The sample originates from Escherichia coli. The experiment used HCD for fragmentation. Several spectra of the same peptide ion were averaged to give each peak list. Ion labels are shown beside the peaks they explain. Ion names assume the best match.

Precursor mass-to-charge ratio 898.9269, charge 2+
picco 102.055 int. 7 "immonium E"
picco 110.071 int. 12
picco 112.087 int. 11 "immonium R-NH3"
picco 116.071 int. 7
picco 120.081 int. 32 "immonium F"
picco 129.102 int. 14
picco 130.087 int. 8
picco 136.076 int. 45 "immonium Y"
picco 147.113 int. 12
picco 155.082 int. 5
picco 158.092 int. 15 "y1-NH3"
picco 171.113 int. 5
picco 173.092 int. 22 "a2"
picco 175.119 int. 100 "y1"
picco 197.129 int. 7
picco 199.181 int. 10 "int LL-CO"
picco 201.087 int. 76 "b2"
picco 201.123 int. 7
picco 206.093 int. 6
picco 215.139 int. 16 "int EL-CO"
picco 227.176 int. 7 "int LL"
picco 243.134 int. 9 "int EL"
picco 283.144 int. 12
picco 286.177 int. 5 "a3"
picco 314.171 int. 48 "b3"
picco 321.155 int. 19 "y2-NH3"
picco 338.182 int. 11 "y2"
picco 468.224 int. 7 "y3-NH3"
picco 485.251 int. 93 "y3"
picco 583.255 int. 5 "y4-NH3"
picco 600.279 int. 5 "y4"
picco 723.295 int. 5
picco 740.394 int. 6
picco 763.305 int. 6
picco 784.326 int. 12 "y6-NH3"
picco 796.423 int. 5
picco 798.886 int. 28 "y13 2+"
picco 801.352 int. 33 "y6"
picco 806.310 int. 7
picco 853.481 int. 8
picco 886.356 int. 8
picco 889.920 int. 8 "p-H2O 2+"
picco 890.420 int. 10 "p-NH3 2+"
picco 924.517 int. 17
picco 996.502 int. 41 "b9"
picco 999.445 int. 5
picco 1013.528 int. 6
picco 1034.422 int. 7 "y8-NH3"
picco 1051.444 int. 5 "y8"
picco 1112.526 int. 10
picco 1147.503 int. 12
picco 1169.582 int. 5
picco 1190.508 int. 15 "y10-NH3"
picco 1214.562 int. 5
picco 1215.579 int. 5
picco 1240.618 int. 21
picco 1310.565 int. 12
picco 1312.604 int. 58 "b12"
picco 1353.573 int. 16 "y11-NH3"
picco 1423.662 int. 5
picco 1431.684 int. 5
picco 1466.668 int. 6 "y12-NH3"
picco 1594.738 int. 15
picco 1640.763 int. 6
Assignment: AELLYGVIDNSDFYR with a sodium ion in place of a proton (+21.982 Da) (unlocalised)
Estimated confidence: near certain
Source protein: Phosphoserine aminotransferase (serC, P23721); Organism: Escherichia coli